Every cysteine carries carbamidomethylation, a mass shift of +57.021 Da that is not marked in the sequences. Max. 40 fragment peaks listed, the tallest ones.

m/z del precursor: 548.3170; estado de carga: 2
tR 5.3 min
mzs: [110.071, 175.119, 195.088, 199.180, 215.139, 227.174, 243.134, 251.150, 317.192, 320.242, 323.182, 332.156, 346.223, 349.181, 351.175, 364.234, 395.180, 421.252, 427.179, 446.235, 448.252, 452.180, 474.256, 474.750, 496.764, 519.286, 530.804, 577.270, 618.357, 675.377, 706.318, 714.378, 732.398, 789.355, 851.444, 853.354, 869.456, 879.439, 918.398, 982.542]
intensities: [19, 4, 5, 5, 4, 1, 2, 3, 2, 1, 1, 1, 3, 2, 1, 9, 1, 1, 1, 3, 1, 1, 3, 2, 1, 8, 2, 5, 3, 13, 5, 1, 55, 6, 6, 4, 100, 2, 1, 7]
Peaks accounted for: 110.071: imm H; 175.119: y1; 195.088: HG internal; 199.180: a2; 227.174: b2; 251.150: LH internal; 332.156: y3-NH3; 346.223: b3-H2O; 349.181: y3; 351.175: HGGV internal; 364.234: b3; 421.252: b4; 448.252: y4; 519.286: y5; 618.357: y6; 675.377: y7; 732.398: y8; 851.444: y9-H2O; 869.456: y9; 982.542: y10
Best candidate: LLHGGVAVSSR
ID confidence: 99%
Elemental formula: C47H82N16O14
Monoisotopic mass: 1094.6196 Da
Matched intensity: 83%
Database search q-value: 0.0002
Precursor neutral mass: 1094.619 Da
Residues whose order the peaks leave open: none

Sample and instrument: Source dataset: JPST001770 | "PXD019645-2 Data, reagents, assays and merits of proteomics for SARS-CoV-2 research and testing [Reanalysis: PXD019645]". The peptides come from proteins digested with trypsin. Recorded on Orbitrap Fusion Lumos.